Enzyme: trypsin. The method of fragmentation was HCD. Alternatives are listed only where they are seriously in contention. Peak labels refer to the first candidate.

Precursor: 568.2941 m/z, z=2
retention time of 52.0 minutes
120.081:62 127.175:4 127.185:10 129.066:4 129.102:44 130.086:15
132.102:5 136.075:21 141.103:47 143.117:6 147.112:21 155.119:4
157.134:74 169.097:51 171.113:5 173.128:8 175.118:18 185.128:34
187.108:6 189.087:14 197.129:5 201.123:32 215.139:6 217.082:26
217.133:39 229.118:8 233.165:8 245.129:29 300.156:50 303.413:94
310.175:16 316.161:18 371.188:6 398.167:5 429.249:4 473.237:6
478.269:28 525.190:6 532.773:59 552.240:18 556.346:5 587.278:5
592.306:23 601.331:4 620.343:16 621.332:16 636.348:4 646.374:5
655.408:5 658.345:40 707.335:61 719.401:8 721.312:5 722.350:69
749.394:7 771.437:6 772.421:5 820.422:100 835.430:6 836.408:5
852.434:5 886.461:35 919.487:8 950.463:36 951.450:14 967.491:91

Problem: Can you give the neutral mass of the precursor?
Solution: M = (m/z − 1.00728) × 2 = 1134.574 Da.

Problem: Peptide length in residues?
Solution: Residue count: 10.

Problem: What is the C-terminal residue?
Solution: Residue: lysine (K).

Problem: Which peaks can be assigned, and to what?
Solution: y1 (147.112), y2 (310.175), y4 (478.269), y5 (592.306), y6 (707.335), y7 (820.422), y8 (967.491), y9++ (532.773), b2 (169.097), b3 (316.161), b4 (429.249), y1-H2O (129.102), y1-NH3 (130.086), y8-NH3 (950.463), a2 (141.103), int ID-CO (201.123), int PF-CO (217.133), int ID (229.118), int PF (245.129), int DNPA (398.167), int PFID (473.237), int PFIDN (587.278), immonium F (120.081), immonium Y (136.075)

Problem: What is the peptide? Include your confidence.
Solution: {"APFIDNPAYK": "confident"}

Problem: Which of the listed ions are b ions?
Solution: b2, b3 and b4.

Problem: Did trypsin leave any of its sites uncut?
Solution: Zero.